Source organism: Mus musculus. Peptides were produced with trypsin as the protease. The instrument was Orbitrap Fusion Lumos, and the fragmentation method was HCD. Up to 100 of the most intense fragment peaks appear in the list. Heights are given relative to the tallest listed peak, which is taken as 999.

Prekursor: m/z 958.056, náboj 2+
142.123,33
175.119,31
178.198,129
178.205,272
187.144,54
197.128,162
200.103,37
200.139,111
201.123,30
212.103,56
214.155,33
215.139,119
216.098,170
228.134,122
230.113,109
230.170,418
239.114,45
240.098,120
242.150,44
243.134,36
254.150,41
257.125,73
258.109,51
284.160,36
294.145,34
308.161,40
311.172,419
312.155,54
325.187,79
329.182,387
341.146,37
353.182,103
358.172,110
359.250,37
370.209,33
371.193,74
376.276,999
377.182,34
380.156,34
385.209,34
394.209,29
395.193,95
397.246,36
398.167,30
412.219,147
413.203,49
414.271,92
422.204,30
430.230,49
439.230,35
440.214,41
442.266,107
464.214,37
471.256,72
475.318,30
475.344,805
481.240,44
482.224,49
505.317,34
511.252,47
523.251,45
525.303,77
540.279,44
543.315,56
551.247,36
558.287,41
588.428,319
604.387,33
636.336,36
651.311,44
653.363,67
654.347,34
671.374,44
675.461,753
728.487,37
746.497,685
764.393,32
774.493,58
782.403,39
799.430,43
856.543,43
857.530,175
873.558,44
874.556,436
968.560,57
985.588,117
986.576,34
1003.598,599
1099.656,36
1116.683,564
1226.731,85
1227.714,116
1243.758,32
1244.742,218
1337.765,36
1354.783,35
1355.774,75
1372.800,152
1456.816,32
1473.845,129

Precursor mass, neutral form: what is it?
From (m/z − 1.00728) × 2 we get 1914.097 Da.

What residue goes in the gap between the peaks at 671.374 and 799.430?
For a gap of 128.056, the match is glutamine (Q), with residue mass 128.059.

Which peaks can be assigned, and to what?
mz,ion
376.276,y1
475.344,y2
588.428,y3
675.461,y4
746.497,y5
874.556,y6
1003.598,y7
1116.683,y8
1244.742,y9
1372.800,y10
1473.845,y11
215.139,b2
329.182,b3
442.266,b4
543.315,b5
671.374,b6
799.430,b7
359.250,y1-NH3
728.487,y5-H2O
856.543,y6-H2O
857.530,y6-NH3
985.588,y7-H2O
986.576,y7-NH3
1099.656,y8-NH3
1226.731,y9-H2O
1227.714,y9-NH3
1354.783,y10-H2O
1355.774,y10-NH3
1456.816,y11-NH3
197.128,b2-H2O
311.172,b3-H2O
312.155,b3-NH3
525.303,b5-H2O
653.363,b6-H2O
654.347,b6-NH3
782.403,b7-NH3
187.144,a2
414.271,a4
200.103,QA internal
200.139,NL-CO internal
201.123,SI internal
212.103,TQ-H2O internal
214.155,QL-CO internal
216.098,TN internal
228.134,NL internal
230.113,TQ internal
240.098,EQ-H2O internal
242.150,QL internal
243.134,LE internal
257.125,QQ internal
258.109,EQ internal
353.182,QLE-H2O internal
358.172,TQQ internal
370.209,QQL internal
371.193,QLE internal
430.230,TNLT internal
471.256,LTQQ internal
230.170,whole tag

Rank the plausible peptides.
- ITNLTQQLEQASIVK(tmt), 99%